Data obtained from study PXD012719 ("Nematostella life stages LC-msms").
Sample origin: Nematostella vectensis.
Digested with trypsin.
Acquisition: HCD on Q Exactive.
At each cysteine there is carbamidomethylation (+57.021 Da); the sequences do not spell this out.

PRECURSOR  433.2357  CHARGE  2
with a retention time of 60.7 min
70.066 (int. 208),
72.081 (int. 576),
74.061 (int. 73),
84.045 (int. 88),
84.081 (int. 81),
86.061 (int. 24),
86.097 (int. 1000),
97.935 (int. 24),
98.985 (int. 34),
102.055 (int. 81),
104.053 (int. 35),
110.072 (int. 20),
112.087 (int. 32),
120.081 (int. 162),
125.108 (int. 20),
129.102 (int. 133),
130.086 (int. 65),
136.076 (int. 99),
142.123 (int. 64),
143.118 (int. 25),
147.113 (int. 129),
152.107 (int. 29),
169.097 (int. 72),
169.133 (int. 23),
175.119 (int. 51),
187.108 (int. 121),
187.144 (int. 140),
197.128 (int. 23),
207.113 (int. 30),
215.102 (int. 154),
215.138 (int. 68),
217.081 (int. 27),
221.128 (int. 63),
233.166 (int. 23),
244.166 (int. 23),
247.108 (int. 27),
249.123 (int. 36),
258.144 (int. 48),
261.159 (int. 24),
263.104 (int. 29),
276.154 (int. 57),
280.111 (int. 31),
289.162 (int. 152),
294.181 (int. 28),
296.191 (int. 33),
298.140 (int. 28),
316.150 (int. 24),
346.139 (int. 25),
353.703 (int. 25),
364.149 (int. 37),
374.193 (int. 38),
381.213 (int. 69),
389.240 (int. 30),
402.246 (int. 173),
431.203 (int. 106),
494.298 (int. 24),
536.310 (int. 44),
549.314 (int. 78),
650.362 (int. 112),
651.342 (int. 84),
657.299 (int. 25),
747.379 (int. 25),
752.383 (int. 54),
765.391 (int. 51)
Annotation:
74.061  imm T
84.045  imm E-H2O
84.081  imm K-NH3
86.097  imm L/I
102.055  imm E
120.081  imm F
129.102  y1-H2O
130.086  y1-NH3
147.113  y1
187.144  a2
197.128  b2-H2O
215.138  b2
258.144  y2-H2O
276.154  y2
346.139  internal-TDF-H2O
364.149  internal-TDF
389.240  y3
536.310  y4
651.342  y5
752.383  y6
ID: LTDFIEK
Probability correct: 99%
PTMs: none
Formula: C40H64N8O13
Calculated mass: 864.4593 Da
Matched intensity: 45%
Backbone bonds with an ion: 6 of 6
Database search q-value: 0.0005
Precursor neutral mass: 864.457 Da
Order taken from the database: none